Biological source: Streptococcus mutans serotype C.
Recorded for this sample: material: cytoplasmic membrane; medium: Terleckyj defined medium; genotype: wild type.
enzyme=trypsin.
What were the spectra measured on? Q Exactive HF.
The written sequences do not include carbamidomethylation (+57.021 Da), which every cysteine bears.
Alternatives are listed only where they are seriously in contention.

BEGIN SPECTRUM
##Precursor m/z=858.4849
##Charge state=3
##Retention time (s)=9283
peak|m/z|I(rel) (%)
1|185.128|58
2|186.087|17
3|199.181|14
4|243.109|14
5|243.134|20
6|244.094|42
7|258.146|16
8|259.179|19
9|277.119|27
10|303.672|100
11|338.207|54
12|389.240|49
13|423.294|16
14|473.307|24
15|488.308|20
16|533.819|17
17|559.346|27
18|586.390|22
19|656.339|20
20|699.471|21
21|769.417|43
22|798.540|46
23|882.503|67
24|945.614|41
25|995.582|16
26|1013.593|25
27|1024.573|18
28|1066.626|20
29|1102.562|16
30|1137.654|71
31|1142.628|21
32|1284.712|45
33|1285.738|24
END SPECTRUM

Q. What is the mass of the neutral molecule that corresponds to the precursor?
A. 2572.433 Da; that is (m/z − 1.00728) times 3.

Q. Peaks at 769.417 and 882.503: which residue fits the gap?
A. The match is leucine or isoleucine (L/I): gap 113.086, residue mass 113.084.

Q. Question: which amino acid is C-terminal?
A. It is lysine (K).

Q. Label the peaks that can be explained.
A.
internal LA 185.128
a2+ 199.181
internal NQ 243.109
internal EL 243.134
internal EN 244.094
y2-H2O+ 258.146
internal FE 277.119
y3+ 389.240
y4+ 488.308
b9++ 533.819
y5+ 559.346
b6+ 769.417
b7+ 882.503
b8+ 995.582
y9+ 1013.593
b9+ 1066.626
b10+ 1137.654
y10+ 1142.628
b11+ 1284.712

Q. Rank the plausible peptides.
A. LLRQEELLAAFFENQLVAVLEK (confident)

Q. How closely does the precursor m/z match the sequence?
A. The theoretical m/z is 858.4828, which gives an error of +2.5 ppm.

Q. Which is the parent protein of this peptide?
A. tRNA pseudouridine synthase B (truB, Q8DU15), residues 260 to 281.

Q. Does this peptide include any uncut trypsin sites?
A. No cut occurred after R3, so the count is 1.

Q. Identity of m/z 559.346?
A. m/z 559.346 is labelled y5+, which refers to the last 5 residues (AVLEK), charge 1+.